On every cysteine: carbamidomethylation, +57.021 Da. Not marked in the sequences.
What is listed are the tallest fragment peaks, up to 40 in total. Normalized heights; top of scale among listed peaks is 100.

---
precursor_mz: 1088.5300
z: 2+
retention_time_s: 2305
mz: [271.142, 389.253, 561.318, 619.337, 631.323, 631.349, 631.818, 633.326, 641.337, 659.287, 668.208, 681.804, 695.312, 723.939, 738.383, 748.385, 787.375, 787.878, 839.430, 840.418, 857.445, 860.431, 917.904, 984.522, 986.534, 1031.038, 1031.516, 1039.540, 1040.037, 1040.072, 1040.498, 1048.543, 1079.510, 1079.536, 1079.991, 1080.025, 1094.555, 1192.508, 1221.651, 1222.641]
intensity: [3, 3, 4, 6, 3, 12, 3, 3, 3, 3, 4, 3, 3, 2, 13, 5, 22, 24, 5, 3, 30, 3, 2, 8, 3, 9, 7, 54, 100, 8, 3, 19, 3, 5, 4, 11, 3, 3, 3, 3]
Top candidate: VFLQDGPARPAS[Phospho]PEAGNTLR (confidence 90%)
Molecular formula: C91H147N28O32P
Calculated monoisotopic mass: 2175.0474 Da
Precursor error: -0.9 ppm
Share of listed intensity explained: 69%
Organism: Homo sapiens
Assignments:
  1040.037 precursor-H3PO4++ iso1
  1039.540 precursor-H3PO4++
  857.445 y8
  787.878 y15++ iso1
  787.375 y15++
  738.383 y15-H3PO4++
  631.349 y6
  984.522 b9
  839.430 y8-H2O
  389.253 y3
  840.418 y8-NH3
  1094.555 y11-H3PO4

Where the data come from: The material is from Homo sapiens. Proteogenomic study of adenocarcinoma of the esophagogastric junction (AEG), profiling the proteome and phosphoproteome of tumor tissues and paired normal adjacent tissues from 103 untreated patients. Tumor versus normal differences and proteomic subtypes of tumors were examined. enzyme=trypsin. Spectra were acquired on autoflex.